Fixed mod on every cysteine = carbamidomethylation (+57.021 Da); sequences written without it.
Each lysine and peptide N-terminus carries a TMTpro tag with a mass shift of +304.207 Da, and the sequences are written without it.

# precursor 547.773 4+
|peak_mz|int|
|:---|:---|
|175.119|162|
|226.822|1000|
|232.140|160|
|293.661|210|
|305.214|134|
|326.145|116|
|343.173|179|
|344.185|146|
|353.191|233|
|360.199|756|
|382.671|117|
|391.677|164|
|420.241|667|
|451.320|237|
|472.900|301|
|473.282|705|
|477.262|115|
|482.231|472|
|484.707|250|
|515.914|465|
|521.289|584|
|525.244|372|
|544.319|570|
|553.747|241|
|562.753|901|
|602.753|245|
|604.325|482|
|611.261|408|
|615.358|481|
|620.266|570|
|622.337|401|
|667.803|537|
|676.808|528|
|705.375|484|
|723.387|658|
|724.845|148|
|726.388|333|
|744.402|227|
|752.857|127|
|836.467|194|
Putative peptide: DTTTIIDGVGEEAAIQGR with a calcium ion in place of two protons (+37.947 Da) (unlocalised)
Match confidence: probable
Identified fragments:
- 562.753: y11^2+
- 360.199: y3
- 473.282: y4
- 420.241: b1
- 723.387: b4
- 521.289: b2
- 544.319: y5
- 620.266: y12^2+
- 667.803: y13-H2O^2+
- 676.808: y13^2+
- 705.375: b4-H2O
- 604.325: b3-H2O
- 615.358: y6
- 611.261: y12-H2O^2+
- 622.337: b3
- 726.388: y7-H2O
- 484.707: y9^2+
- 553.747: y11-H2O^2+
- 744.402: y7
- 836.467: b5
- 343.173: y3-NH3
- 175.119: y1
- 232.140: y2
- 305.214: tag ion

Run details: Proteolysis was carried out with trypsin. The instrument in this experiment was Orbitrap Fusion Lumos.